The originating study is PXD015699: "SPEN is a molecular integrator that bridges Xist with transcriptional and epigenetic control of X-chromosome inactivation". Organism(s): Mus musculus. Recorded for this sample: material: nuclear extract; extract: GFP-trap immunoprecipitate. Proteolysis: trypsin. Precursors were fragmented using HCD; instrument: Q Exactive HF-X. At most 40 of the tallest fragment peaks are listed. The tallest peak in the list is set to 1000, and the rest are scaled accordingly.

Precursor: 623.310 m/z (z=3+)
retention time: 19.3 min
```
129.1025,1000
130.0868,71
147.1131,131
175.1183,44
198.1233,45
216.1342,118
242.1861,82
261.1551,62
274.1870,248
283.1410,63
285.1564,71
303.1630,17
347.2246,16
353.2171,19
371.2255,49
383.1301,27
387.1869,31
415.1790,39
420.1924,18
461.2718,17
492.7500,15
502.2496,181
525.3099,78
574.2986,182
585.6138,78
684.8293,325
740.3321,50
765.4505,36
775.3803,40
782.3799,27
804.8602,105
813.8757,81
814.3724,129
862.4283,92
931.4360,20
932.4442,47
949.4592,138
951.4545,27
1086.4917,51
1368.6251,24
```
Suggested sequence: IKEEPGQHSSGQENTVK
Est. probability: 99%
PTMs: none; Molecular formula: C77H126N24O30; Monoisotopic mass: 1866.9072 Da; Share of listed intensity explained: 64%; Bonds covered: 9 of 16; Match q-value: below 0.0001; Protein's organism: Mus musculus; Residues whose order the peaks leave open: P5-H8, S10-E13, T15-V16
Identified fragments:
ion	m/z
y1-H2O	129.10
y1-NH3	130.09
y1	147.11
b2	242.19
int(PGQ)	283.14
y3	347.22
b3-H2O	353.22
b3	371.23
int(KEE)	387.19
y4	461.27
y16+++	585.61
y13++	684.83
y15-H2O++	804.86
y15++	813.88
y15++ iso1	814.37
y8	862.43
y9-H2O	931.44
y9-NH3	932.44
y9	949.46